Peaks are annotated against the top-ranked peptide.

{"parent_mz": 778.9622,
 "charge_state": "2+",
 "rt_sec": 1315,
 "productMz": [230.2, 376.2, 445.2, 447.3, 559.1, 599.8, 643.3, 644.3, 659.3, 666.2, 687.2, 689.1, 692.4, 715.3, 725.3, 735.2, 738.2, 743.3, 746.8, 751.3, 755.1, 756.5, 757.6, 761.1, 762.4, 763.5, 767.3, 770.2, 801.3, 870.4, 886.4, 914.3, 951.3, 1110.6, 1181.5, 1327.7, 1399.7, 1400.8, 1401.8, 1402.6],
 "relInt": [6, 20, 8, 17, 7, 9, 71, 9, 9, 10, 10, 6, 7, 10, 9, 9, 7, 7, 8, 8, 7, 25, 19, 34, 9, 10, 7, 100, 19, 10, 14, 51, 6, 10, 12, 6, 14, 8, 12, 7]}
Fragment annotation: 376.2 y1 | 447.3 y2 | 643.3 y4 | 756.5 y5 | 870.4 y6 | 445.2 b2 | 559.1 b3 | 687.2 b4 | 801.3 b5 | 914.3 b6 | 1110.6 b8 | 1181.5 b9 | 659.3 a4 | 886.4 a6 | 770.2 precursor-H2O^2 | 644.3 y4 13C
Match: [TMT6plex]-SQNQNLPVAK[TMT6plex]
Probability correct: 99%
Formula: C62[13C]8H119N17[15N]2O20
Precursor error: +0.7 ppm
Bond coverage: 7 of 9
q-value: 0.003
Protein: Phosphatidylinositol-binding clathrin assembly protein (PICALM, Q13492)
Taxon: Homo sapiens
Measured neutral mass: 1555.910 Da

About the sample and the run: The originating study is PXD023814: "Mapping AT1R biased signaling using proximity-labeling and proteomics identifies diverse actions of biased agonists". Material from Homo sapiens was analysed. Experimental condition: material: cells (streptavidin-enriched proximity-labeled proteins); genotype: doxycycline-inducible AT1R-APEX overexpression; extract: biotin-streptavidin enrichment; method: TMT multiplexed labeling, Orbitrap. The protease here was trypsin. The data were collected using CID fragmentation. Fragment tolerance: 0.5 m/z.